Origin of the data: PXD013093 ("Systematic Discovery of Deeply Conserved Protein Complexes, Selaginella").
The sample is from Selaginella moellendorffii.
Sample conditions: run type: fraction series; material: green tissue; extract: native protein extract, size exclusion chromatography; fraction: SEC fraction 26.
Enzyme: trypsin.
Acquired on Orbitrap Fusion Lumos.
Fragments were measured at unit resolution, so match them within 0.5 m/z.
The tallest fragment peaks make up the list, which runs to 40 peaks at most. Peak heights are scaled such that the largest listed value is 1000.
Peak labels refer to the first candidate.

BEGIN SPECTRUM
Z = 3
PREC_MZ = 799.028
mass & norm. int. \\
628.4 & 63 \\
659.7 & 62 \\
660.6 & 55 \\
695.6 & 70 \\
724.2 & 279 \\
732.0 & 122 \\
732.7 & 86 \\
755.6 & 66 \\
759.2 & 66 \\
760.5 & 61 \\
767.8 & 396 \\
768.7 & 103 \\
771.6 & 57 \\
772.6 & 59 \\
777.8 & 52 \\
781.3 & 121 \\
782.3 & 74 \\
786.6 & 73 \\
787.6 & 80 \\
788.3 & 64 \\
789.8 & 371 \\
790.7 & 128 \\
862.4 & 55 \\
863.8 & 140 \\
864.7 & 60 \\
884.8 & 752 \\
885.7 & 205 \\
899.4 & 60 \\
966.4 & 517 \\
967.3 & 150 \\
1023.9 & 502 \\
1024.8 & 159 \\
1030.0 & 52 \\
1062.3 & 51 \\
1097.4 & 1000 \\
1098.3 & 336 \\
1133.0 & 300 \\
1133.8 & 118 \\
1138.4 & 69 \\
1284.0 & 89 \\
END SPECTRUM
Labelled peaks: 760.5 -> y6 | 659.7 -> y10(2+) | 695.6 -> y11(2+) | 724.2 -> y12(2+) | 767.8 -> y13(2+) | 884.8 -> y15(2+) | 966.4 -> y16(2+) | 1023.9 -> y17(2+) | 1097.4 -> y18(2+) | 732.0 -> y18(3+) | 1133.0 -> y19(2+) | 755.6 -> y19(3+) | 628.4 -> b5 | 862.4 -> b7
Plausible peptides: {"MAFDYYASGAEDQWTLKENR": "99%"}
Molecular formula: C106H151N27O35S
Calculated monoisotopic mass: 2394.0587 Da
Explained intensity: 60%
Backbone bonds with an ion: 10 of 19
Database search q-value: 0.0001
Species: Selaginella moellendorffii
Precursor neutral mass: 2394.062 Da